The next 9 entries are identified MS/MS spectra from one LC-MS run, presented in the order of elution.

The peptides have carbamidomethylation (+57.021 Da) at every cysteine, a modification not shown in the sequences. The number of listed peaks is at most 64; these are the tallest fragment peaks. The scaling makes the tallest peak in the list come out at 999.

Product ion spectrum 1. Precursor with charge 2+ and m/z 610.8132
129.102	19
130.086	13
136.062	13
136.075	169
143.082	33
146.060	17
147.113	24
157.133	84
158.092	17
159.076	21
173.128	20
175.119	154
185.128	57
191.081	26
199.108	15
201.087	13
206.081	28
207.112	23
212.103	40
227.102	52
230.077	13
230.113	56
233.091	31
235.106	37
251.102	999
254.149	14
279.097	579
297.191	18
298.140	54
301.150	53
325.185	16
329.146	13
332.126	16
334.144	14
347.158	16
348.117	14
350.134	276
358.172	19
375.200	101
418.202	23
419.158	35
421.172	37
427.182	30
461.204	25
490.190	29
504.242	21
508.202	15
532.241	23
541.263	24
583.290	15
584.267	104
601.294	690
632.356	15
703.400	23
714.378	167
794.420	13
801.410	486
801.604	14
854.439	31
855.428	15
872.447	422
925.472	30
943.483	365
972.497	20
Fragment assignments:
a2: 157.133
b2: 185.128
y1: 147.113
y7: 703.400
y10-CH4SO: 972.497
y1-H2O: 129.102
y6: 632.356
y1-NH3: 130.086
Candidate: ALADM(ox)ASGEVLK
Assignment confidence: 90%
Modified residues: oxidation on M5 | Molecular formula: C51H89N13O19S | Precursor error: +0.0 ppm | Intensity explained: 4% | Cleavages seen: 4 of 11
Probable co-eluting peptide: DYAASLPEAER, 2+, precursor 611.29. Ions: y1 175.119, b2 279.097, b3 350.134, y3 375.200, b4 421.172, y4 504.242, b5 508.202, y5 601.294, y6 714.378, y7 801.410, y8 872.447, y9 943.483

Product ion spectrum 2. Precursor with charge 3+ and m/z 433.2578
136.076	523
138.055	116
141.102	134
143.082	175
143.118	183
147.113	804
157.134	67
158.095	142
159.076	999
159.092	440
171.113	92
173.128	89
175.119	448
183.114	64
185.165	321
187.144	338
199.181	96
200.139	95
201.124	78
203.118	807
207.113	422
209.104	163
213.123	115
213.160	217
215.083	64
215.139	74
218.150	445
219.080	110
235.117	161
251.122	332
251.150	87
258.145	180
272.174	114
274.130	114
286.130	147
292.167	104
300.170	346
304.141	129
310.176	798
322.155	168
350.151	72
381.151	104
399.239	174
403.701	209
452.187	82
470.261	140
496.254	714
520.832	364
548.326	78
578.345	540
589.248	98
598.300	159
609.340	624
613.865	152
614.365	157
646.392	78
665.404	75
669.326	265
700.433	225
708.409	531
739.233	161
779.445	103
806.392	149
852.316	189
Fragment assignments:
y10++: 578.345
y1: 175.119
y9++: 520.832
y6: 700.433
b2: 143.082
y11++ isotope: 614.365
y11++: 613.865
y1-NH3: 158.095
Candidate: AADALRPITLTR
Assignment confidence: 90%
Modified residues: none | Molecular formula: C56H100N18O17 | Precursor error: +0.1 ppm | Intensity explained: 14% | Cleavages seen: 5 of 11
Probable co-eluting peptide: SAVLWYK, 2+, precursor 433.74. Ions: y1 147.113, b2 159.076, b3 258.145, y2 310.176, y3 496.254, y4 609.340, y5 708.409, y6 779.445

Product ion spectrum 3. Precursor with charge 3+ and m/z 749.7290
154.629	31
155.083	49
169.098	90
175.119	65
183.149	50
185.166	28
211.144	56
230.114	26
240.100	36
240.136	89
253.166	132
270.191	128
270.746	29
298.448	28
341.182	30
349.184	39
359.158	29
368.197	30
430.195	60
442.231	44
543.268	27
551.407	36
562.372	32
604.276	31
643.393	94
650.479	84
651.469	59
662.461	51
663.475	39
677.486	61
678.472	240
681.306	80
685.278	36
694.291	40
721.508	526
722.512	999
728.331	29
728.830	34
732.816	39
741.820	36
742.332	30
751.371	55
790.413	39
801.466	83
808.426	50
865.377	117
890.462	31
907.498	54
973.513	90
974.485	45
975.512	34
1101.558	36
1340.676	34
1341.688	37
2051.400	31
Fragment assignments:
y6: 643.393
y10: 973.513
y8: 801.466
y1: 175.119
b10: 907.498
b9: 808.426
b5: 442.231
b9-H2O: 790.413
y14 isotope: 1341.688
y11: 1101.558
y14: 1340.676
b4: 341.182
Candidate: TPAATPPATVPAAQGDSAGAVQIR
Assignment confidence: 90%
Modified residues: none | Molecular formula: C96H159N29O33 | Precursor error: -0.2 ppm | Intensity explained: 15% | Cleavages seen: 9 of 23

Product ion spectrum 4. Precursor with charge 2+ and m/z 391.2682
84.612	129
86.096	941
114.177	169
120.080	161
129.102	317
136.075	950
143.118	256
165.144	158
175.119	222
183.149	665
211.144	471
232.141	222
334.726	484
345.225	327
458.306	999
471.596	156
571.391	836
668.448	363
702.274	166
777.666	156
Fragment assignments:
y4: 458.306
imm. L/I: 86.096
y5: 571.391
a2: 183.149
y6++: 334.726
b2: 211.144
y6: 668.448
y3: 345.225
y1: 175.119
y2: 232.141
Candidate: IPLIIGR
Assignment confidence: 99%
Modified residues: none | Molecular formula: C37H68N10O8 | Precursor error: -0.4 ppm | Intensity explained: 68% | Cleavages seen: 6 of 6

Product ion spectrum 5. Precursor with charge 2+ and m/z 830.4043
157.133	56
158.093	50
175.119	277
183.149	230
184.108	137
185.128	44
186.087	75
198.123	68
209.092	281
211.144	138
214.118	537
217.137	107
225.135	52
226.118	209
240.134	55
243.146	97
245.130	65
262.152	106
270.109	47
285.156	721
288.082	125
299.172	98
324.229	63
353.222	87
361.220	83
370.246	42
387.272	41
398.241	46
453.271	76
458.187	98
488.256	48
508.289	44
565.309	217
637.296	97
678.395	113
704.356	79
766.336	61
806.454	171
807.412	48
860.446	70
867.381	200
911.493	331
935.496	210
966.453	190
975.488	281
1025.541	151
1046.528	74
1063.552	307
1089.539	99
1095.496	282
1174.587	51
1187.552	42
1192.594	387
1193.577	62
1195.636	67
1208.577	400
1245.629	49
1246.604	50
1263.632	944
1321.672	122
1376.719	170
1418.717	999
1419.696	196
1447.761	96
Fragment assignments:
y9-CH4SO: 911.493
y9: 975.488
y1: 175.119
y10-CH4SO: 1025.541
b3: 288.082
y10: 1089.539
b5: 458.187
y8-H2O: 860.446
y12-CH4SO: 1195.636
y1-NH3: 158.093
y7: 807.412
y9++: 488.256
y3-NH3: 370.246
y3: 387.272
Candidate: DGDLGLNPATM(ox)GDVIR
Assignment confidence: 90%
Modified residues: oxidation on M11 | Molecular formula: C68H114N20O26S | Precursor error: +0.4 ppm | Intensity explained: 16% | Cleavages seen: 7 of 15

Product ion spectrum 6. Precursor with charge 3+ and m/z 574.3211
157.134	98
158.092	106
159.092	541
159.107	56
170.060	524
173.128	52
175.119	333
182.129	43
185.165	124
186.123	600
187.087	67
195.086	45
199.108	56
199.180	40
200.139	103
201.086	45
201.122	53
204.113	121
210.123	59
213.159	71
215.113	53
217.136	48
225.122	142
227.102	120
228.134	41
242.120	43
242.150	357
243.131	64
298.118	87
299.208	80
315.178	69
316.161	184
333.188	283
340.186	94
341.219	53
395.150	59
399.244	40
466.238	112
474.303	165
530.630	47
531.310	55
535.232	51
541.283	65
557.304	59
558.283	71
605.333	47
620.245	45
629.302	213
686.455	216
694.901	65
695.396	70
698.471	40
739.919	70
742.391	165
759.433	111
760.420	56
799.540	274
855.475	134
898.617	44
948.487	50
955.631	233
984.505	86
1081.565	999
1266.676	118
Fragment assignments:
imm. W: 159.092
y1: 175.119
y7: 799.540
y9: 955.631
y6: 686.455
y4: 474.303
y1-NH3: 158.092
b2-NH3: 298.118
y13-NH3++: 695.396
y13-H2O++: 694.901
Candidate: WQQEGHGVLLVTVVR
Assignment confidence: 90%
Modified residues: none | Molecular formula: C78H125N23O21 | Precursor error: -0.3 ppm | Intensity explained: 24% | Cleavages seen: 5 of 14
Probable co-eluting peptide: IQVLGKPEILYYQR, 3+, precursor 574.00. Ions: b2 242.150, b3 341.219, y3 466.238, y4 629.302, y5 742.391, y6 855.475, y8 1081.565, y10 1266.676

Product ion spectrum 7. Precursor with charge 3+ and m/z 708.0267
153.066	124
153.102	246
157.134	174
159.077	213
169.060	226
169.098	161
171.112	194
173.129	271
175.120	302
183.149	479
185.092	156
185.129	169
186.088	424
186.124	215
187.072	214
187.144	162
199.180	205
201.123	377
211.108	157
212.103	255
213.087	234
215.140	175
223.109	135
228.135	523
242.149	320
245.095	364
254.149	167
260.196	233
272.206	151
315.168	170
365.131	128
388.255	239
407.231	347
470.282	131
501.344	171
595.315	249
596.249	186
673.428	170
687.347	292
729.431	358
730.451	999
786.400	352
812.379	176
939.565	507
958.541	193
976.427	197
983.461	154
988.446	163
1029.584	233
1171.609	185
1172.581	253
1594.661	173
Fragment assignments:
y7: 730.451
b2: 228.135
int. AIG: 242.149
y3: 388.255
y10: 1029.584
y2: 260.196
y4: 501.344
b3: 315.168
y6: 673.428
b2-NH3: 211.108
Candidate: VQSM(ox)TNTDTVDAIGTAIQIK
Assignment confidence: 90%
Modified residues: oxidation on M4 | Molecular formula: C88H152N24O34S | Precursor error: -1.9 ppm | Intensity explained: 25% | Cleavages seen: 8 of 19

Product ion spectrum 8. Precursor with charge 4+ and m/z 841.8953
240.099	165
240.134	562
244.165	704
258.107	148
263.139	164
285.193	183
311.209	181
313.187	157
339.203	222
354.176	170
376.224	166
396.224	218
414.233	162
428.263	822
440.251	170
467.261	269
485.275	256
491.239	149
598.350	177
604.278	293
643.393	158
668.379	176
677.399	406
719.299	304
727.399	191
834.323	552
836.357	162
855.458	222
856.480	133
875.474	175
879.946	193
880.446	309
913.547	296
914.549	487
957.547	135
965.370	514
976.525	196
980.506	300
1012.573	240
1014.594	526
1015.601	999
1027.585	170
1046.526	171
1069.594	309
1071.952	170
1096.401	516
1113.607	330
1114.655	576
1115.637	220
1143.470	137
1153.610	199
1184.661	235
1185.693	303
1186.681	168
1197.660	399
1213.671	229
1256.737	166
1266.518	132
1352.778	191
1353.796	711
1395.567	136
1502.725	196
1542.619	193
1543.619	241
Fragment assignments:
y2: 244.165
y7: 834.323
y9: 1096.401
y8: 965.370
y6: 719.299
y5: 604.278
b6-H2O: 467.261
b6: 485.275
y13 isotope: 1543.619
b9: 855.458
b5-H2O: 396.224
b12: 1153.610
y13: 1542.619
b8: 727.399
a4: 285.193
b7: 598.350
b5: 414.233
b4: 313.187
y12: 1395.567
y11: 1266.518
Candidate: AGALTAIEQINAAGGANGNKFEAVMMDDACEPK
Assignment confidence: 99%
Modified residues: only the fixed ones | Molecular formula: C140H226N40O50S3 | Precursor error: -0.4 ppm | Intensity explained: 31% | Cleavages seen: 16 of 32
Probable co-eluting peptide: DLTPAAVTGTLTIPVGR, 2+, precursor 841.48. Ions: y4 428.263, y9 913.547, y10 1014.594, y14 1352.778

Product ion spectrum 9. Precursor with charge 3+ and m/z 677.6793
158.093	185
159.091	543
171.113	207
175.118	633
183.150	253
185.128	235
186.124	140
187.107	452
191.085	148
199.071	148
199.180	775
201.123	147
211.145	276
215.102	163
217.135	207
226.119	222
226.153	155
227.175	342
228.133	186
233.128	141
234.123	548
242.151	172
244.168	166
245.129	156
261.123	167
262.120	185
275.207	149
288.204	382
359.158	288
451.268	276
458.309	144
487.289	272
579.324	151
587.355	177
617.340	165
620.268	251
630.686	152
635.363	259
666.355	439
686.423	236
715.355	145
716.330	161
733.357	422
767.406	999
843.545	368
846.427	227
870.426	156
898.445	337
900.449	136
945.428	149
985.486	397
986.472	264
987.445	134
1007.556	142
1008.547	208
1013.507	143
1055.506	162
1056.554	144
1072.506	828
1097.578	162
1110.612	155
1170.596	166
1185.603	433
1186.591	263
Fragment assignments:
y6: 767.406
y9: 1072.506
int. LI-CO: 199.180
y1: 175.118
a2: 234.123
y5: 666.355
y10: 1185.603
b6: 733.357
y8: 985.486
y2: 288.204
int. LI: 227.175
y7: 898.445
int. TEQ: 359.158
y3: 451.268
b5: 620.268
b7: 846.427
b2: 262.120
y1-NH3: 158.093
int. QL: 242.151
b6-NH3: 716.330
y4: 579.324
int. LS: 201.123
b6-H2O: 715.355
Candidate: NFTEQLILSSMTSQYLR
Assignment confidence: 99%
Modified residues: none | Molecular formula: C89H143N23O29S | Precursor error: +0.9 ppm | Intensity explained: 51% | Cleavages seen: 13 of 16

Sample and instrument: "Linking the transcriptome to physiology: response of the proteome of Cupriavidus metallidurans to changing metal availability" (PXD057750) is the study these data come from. The sample derives from Cupriavidus metallidurans CH34. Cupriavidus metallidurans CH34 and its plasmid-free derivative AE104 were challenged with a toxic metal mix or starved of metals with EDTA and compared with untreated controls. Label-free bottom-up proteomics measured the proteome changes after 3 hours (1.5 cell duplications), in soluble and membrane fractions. Recorded for this sample: medium: Tris-buffered mineral salt medium with sodium gluconate. Enzymatic digestion was performed using trypsin. Fragmentation: HCD; instrument: Orbitrap Exploris 480.